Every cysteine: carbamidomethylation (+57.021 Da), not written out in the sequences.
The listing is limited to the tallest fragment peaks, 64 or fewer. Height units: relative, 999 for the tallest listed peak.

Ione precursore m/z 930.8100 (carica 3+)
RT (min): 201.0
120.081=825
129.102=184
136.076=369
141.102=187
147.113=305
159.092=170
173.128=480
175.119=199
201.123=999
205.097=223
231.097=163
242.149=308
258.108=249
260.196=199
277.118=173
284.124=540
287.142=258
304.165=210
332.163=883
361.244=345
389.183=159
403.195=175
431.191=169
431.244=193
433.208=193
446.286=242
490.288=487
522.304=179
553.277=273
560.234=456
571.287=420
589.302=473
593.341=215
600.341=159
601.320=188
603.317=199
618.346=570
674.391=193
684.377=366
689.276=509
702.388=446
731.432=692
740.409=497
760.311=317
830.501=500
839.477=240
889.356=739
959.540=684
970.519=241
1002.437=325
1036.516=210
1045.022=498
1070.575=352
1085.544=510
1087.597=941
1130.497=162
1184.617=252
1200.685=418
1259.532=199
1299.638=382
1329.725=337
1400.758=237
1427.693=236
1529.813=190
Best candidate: SLMVTGIPADFEEAEIQEVLQETLK - 99%
Chemical formula: C123H200N28O43S
Calculated mass: 2789.4045 Da
Error: +1.3 ppm
From protein: Paraneoplastic antigen Ma2 (PNMA2, Q9UL42)
Protein's organism: Homo sapiens
Residues whose order the peaks leave open: S1-L2, V4-G6, P8-E12
Annotated peaks: 201.123 b2; 1087.597 y9; 332.163 b3; 120.081 immonium F; 731.432 y6; 959.540 y8; 618.346 y5; 284.124 internal-PAD; 689.276 internal-PADFEE; 830.501 y7; 1045.022 y18²⁺; 490.288 y4; 173.128 a2; 589.302 b6; 560.234 internal-PADFE; 702.388 b7; 571.287 b6-H2O; 1200.685 y10; 684.377 b7-H2O; 1070.575 y9-NH3; 361.244 y3; 1329.725 y11; 242.149 internal-IQ; 147.113 y1; 258.108 internal-QE; 1400.758 y12; 304.165 a3; 1036.516 y18-NH3²⁺; 260.196 y2; 674.391 a7; 1529.813 y13; 601.320 y5-NH3; 129.102 y1-H2O; 277.118 internal-FE; 431.191 internal-PADF; 231.097 internal-ET; 600.341 y5-H2O; 389.183 internal-MVTG

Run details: The analysed material came from Homo sapiens. Proteins were digested with trypsin. For these spectra the fragmentation method was HCD.